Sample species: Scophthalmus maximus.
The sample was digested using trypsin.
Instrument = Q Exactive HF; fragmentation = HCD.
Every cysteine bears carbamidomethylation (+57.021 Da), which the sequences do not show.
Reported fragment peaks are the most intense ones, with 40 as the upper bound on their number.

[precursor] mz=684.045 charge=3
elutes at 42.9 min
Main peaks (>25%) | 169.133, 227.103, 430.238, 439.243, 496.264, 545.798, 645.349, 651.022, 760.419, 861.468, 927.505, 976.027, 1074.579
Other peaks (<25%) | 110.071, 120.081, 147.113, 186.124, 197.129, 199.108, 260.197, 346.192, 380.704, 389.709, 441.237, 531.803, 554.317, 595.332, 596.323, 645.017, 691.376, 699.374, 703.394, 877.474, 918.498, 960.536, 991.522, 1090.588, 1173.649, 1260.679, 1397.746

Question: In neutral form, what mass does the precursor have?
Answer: Result 2049.113 Da; calc: (m/z − 1.00728) × 3.

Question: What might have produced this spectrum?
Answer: VPETLIHSVNVTGTENVIK - near certain, 99%

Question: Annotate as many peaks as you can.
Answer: 147.113 -> y1 +K, 260.197 -> y2 +I, 703.394 -> y6, 760.419 -> y7 +G, 861.468 -> y8 +T, 960.536 -> y9 +V, 1074.579 -> y10 +N, 1173.649 -> y11 +V, 1260.679 -> y12 +S, 1397.746 -> y13 +H, 699.374 -> y13++, 927.505 -> y17++, 976.027 -> y18++ +P, 651.022 -> y18+++, 197.129 -> b2 +VP, 877.474 -> b8, 439.243 -> b8++, 1090.588 -> b10 +VN, 545.798 -> b10++, 595.332 -> b11++ +V, 918.498 -> y17-H2O++, 430.238 -> b8-H2O++, 169.133 -> a2, 199.108 -> PE-CO internal, 227.103 -> PE internal, 441.237 -> PETL internal, 554.317 -> PETLI internal, 691.376 -> PETLIH internal, 110.071 -> immonium H